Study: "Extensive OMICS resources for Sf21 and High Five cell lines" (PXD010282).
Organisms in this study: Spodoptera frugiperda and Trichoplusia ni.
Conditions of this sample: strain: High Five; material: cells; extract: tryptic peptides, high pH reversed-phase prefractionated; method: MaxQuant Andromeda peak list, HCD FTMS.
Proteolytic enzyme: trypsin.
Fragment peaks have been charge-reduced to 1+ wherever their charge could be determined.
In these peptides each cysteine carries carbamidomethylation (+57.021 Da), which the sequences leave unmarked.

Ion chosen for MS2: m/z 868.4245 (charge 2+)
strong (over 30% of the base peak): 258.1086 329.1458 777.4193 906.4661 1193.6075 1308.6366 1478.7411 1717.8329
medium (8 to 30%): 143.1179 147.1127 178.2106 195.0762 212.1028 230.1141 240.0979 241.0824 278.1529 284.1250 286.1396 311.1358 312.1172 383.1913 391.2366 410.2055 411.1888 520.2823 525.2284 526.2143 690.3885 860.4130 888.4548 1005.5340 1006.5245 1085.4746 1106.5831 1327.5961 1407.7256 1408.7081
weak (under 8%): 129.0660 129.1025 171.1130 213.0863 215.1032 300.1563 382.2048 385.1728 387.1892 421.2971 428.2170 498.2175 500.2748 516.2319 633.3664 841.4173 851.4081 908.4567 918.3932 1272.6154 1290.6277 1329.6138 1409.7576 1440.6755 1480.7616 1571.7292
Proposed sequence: QEAVDSTVESGLELMK (99%)
PTMs: none
Elemental formula: C72H122N18O29S
Mass error: -0.1 ppm
Matched intensity: 79%
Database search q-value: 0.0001
Observed mass: 1734.834 Da
Marked peaks: 129.10 y1-H2O, 143.12 internal AV-CO, 147.11 y1, 171.11 internal AV, 215.10 internal VD, 230.11 a2, 240.10 b2-H2O, 241.08 b2-NH3, 258.11 b2, 278.15 y2, 286.14 internal AVD, 300.16 internal EAV, 311.14 b3-H2O, 312.12 b3-NH3, 329.15 b3, 387.19 internal ESGL, 391.24 y3, 410.21 b4-H2O, 411.19 b4-NH3, 428.22 b4, 520.28 y4, 525.23 b5-H2O, 526.21 b5-NH3, 633.37 y5, 690.39 y6, 777.42 y7, 888.45 y8-H2O, 906.47 y8, 1005.53 y9, 1085.47 b11-H2O, 1106.58 y10, 1193.61 y11, 1290.63 y12-H2O, 1308.64 y12, 1327.60 b13-H2O, 1407.73 y13, 1440.68 b14-H2O, 1478.74 y14, 1571.73 b15-H2O